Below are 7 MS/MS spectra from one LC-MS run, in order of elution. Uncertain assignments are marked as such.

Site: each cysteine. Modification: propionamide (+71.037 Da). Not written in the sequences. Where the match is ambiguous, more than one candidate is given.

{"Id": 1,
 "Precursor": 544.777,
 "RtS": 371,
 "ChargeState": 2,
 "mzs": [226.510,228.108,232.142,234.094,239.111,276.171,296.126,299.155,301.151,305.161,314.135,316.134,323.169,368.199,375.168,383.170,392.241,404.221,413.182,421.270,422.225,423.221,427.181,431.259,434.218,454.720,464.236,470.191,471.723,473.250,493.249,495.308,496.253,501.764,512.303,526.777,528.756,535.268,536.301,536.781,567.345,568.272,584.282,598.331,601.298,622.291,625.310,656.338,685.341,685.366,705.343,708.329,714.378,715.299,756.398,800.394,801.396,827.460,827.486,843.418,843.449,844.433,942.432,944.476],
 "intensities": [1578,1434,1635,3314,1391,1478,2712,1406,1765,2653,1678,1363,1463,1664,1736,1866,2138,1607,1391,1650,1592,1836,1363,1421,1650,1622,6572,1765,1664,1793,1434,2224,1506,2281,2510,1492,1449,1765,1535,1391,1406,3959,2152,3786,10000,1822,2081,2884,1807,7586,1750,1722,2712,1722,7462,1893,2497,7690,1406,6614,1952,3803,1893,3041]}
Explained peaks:
464.236 y4
601.298 y5 +H
301.151 y5²⁺
714.378 y6 +I
827.460 y7 +L
375.168 b3 +SCL
625.310 b5 +IH
942.432 b8 +TSE
471.723 b8²⁺
234.094 a2
Proposed peptide: SCLIHTSEK, probable
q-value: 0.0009; Stretches of unproven order: S1-C2, T6-E8

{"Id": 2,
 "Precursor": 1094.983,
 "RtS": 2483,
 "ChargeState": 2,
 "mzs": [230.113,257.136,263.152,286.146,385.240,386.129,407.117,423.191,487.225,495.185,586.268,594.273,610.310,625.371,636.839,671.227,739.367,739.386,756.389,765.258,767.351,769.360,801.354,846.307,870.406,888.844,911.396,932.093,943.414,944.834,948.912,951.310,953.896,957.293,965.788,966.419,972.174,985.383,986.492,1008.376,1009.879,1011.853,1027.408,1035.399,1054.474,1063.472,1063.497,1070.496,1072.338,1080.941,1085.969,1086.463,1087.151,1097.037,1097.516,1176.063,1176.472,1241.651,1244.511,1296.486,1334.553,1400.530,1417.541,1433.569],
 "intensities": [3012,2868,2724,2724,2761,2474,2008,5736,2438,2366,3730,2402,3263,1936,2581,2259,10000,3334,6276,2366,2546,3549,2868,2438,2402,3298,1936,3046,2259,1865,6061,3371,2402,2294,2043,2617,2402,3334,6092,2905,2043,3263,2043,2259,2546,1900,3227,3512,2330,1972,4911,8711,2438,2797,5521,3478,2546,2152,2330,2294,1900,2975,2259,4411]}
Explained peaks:
423.191 y3 +M(+15.99)EK
801.354 y6 +SQY
1176.472 y9 +SNC
1433.569 y11 +QE
966.419 y16²⁺
756.389 b7
911.396 y7-CH4SO
739.367 b7-NH3
230.113 a2
1085.969 prec-H2O²⁺
1086.463 prec-NH3²⁺
Proposed peptide: QEASNLLQESNCSQYM(+15.99)EK, probable
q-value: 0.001; Stretches of unproven order: Q1-E2, A3-L7, Q8-E9, S10-C12, S13-Y15, M16-K18

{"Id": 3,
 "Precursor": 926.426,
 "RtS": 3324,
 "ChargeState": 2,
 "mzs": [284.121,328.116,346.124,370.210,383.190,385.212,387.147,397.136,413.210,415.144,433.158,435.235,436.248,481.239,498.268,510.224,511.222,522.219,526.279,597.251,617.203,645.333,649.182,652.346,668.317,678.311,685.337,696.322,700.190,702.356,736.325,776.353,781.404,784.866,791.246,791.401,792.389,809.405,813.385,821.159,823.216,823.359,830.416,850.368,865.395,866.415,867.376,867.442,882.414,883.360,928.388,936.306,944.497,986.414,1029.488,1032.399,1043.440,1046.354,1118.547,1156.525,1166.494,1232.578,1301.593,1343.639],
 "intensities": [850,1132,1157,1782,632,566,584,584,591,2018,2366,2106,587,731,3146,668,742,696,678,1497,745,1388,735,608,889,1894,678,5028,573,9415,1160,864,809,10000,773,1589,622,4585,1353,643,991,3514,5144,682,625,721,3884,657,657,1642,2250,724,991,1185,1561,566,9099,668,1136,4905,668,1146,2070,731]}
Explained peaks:
435.235 y3 +YPR
736.325 y6 +GED
823.359 y7 +S
986.414 y8 +Y
1043.440 y9 +G
522.219 y9²⁺
1156.525 y10 +I
784.866 y14²⁺
284.121 b3 +GPE
510.224 b5 +PE
597.251 b6 +S
696.322 b7 +V
809.405 b8 +I
866.415 b9 +G
1029.488 b10 +Y
776.353 y14-NH3²⁺
678.311 b7-H2O
791.401 b8-H2O
781.404 a8
Proposed peptide: GPEPESVIGYSGEDYPR, confident
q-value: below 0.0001; Stretches of unproven order: G1-E3, P4-E5, G12-D14, Y15-R17

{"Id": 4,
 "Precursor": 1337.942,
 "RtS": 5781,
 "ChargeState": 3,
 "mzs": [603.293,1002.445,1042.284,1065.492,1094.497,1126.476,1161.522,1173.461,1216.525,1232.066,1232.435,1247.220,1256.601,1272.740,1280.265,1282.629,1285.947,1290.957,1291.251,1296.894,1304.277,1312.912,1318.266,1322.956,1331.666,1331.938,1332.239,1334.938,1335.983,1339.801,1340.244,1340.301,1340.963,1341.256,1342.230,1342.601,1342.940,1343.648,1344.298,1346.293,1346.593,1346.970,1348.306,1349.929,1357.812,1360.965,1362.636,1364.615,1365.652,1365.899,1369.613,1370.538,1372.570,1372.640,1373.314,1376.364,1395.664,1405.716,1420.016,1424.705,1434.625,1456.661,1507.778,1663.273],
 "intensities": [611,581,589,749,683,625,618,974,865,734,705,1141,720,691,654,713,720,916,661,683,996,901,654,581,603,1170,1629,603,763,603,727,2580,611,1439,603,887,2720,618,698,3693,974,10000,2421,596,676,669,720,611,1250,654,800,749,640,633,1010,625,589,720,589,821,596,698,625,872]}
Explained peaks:
1434.625 y26²⁺
1065.492 b20²⁺
1331.938 prec-H2O³⁺
1332.239 prec-NH3³⁺
Proposed peptide: MAAISESNINLCGSHCGVSIGEDGPSQM(+15.99)ALEDLAMFR, possible / MAAISESNINLCGSHCGVSIGEDGPSQMALEDLAM(+15.99)FR, unlikely

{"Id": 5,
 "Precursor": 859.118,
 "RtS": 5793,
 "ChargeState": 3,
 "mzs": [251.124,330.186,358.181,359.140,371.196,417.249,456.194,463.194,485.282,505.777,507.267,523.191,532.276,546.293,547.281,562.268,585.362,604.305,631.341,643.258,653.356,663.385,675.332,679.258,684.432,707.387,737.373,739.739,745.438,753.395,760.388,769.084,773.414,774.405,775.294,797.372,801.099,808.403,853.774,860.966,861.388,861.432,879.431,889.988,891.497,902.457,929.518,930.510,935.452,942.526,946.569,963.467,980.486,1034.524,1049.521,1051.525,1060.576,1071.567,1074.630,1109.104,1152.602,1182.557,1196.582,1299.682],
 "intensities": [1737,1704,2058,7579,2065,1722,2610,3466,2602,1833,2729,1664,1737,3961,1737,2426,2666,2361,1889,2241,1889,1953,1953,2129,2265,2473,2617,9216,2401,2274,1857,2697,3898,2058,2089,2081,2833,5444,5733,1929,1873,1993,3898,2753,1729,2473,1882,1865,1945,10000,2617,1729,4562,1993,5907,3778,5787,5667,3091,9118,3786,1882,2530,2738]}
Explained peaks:
745.438 y7
505.777 y9²⁺ +HQ
889.988 y17²⁺
1060.576 y20²⁺ +PMI
1109.104 y21²⁺ +P
739.739 y21³⁺
801.099 y23³⁺ +PS
359.140 b3 +CPS
456.194 b4 +P
797.372 b7 +PMI
1152.602 b22²⁺
935.452 b18-H2O²⁺
Proposed peptide: CPSPPMINLISVGGQHQGVFGLPR, probable
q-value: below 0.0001; Stretches of unproven order: P2-S3, P5-I7, N8-Q15, H16-Q17, G18-L22, P23-R24
Apparently also in the isolation window: AVFVDLEPTVIDEIR (2+), giving b4 417.249, b5 532.276, b7 774.405, y8 942.526, y9 1071.567, b12 1299.682

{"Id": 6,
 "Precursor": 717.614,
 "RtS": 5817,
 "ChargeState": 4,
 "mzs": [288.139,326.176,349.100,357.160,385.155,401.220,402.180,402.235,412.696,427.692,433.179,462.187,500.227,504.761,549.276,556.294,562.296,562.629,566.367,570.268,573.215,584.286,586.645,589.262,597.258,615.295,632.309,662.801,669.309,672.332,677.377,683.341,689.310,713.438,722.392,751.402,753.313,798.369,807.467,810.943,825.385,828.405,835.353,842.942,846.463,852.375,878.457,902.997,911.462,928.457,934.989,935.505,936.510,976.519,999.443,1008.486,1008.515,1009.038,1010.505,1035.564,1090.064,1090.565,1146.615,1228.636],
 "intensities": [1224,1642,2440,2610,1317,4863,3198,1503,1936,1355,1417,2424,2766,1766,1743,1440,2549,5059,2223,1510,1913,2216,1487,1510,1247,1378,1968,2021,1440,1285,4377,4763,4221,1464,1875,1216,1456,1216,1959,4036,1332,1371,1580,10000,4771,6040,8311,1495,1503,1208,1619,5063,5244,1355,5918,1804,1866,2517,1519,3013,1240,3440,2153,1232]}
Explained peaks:
570.268 y4
683.341 y5 +I
798.369 y6 +D
911.462 y7 +L
1008.515 y8 +P
504.761 y8²⁺
722.392 y12²⁺
842.942 y15²⁺ +PSG
562.296 y15³⁺
878.457 y16²⁺ +A
934.989 y17²⁺ +I
1090.064 y19²⁺ +YF
1146.615 y20²⁺ +L
402.180 b3 +VQC
689.310 b5 +CL
852.375 b6 +Y
999.443 b7 +F
810.943 y15-CH4SO²⁺
846.463 y16-CH4SO²⁺
902.997 y17-CH4SO²⁺
385.155 b3-NH3
835.353 b6-NH3
462.187 internal CCL
549.276 internal PSGHGL
562.629 y15³⁺ M+1
Proposed peptide: VQCCLYFIAPSGHGLKPLDIEFM(+15.99)K, confident
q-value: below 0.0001; Stretches of unproven order: V1-C3, P10-G12, H13-K16, E21-K24

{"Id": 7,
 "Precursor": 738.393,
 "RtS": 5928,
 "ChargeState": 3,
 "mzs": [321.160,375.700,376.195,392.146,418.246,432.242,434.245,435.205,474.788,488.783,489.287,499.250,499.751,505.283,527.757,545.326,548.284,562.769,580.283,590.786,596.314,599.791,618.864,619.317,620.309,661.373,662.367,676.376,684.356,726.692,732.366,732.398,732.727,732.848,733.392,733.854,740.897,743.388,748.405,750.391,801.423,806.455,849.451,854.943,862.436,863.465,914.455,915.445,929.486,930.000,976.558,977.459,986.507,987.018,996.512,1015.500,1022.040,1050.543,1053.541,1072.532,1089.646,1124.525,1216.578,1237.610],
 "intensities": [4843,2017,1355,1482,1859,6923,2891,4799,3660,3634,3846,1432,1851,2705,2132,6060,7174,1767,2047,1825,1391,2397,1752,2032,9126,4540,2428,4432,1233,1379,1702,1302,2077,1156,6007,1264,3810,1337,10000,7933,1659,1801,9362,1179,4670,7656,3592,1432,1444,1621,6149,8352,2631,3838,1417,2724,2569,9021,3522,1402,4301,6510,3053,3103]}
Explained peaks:
321.160 y2 +CK
434.245 y3 +I
505.283 y4 +A
620.309 y5 +D
733.392 y6 +I
862.436 y7 +E
977.459 y8 +D
1124.525 y9 +F
562.769 y9²⁺
1237.610 y10 +I
619.317 y10²⁺
732.398 y12²⁺ +II
929.486 y16²⁺
986.507 y17²⁺ +N
1022.040 y18²⁺ +A
1050.543 y19²⁺ +G
750.391 b8
375.700 b8²⁺
863.465 b9 +I
432.242 b9²⁺
976.558 b10 +I
488.783 b10²⁺
1089.646 b11 +I
545.326 b11²⁺
618.864 b12²⁺ +F
676.376 b13²⁺ +D
740.897 b14²⁺ +E
854.943 b16²⁺ +ID
596.314 b7-NH3
732.727 prec-NH3³⁺
392.146 internal FDE
489.287 b10²⁺ M+1
Proposed peptide: LGANSGLHIIIFDEIDAICK, confident
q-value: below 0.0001; Stretches of unproven order: S5-H8, C19-K20

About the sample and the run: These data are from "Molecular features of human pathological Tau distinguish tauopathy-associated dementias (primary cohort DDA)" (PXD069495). Source organism: Homo sapiens. Recorded for this sample: material: cerebral cortex; clinical group: chronic traumatic encephalopathy; extract: sarkosyl-insoluble fraction. Proteolysis was carried out with trypsin. Spectrometer: timsTOF Pro.